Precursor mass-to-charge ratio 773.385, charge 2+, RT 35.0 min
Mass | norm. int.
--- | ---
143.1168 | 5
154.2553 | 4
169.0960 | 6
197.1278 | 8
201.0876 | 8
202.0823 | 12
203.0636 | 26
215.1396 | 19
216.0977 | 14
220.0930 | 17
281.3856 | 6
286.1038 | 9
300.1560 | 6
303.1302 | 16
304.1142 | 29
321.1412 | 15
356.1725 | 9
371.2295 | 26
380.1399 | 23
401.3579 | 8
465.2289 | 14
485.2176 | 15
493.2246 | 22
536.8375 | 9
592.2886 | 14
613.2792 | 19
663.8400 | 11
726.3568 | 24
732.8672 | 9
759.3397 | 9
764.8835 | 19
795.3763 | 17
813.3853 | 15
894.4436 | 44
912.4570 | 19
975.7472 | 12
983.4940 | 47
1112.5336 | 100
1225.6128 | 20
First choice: AFHEQLSVAEITNS
Certainty: 0.99
Modified residues: none; Monoisotopic mass: 1544.7471 Da; Intensity explained: 76%; Cleavages seen: 10 of 13; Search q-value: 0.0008; Measured neutral mass: 1544.755 Da; Specificity: one end was not made by the enzyme
Ion assignments: 197.1278: int IT-H2O, 201.0876: int AE, 202.0823: y_2-H2O, 203.0636: y_2-NH3, 215.1396: int IT, 216.0977: int TN, 220.0930: y_2, 300.1560: int VAE, 303.1302: y_3-H2O, 304.1142: y_3-NH3, 321.1412: y_3, 356.1725: b_3, 371.2295: int LSVA, 485.2176: b_4, 613.2792: b_5, 663.8400: b_12^2, 726.3568: b_6, 795.3763: b_7-H2O, 813.3853: b_7, 894.4436: b_8-H2O, 912.4570: b_8, 983.4940: b_9, 1112.5336: b_10, 1225.6128: b_11

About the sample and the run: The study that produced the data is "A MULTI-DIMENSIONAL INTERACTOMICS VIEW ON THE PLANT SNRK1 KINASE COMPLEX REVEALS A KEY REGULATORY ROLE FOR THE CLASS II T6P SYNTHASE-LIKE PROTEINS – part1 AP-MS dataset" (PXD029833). The sample was sourced from Arabidopsis thaliana. Proteins were subjected to digestion with trypsin.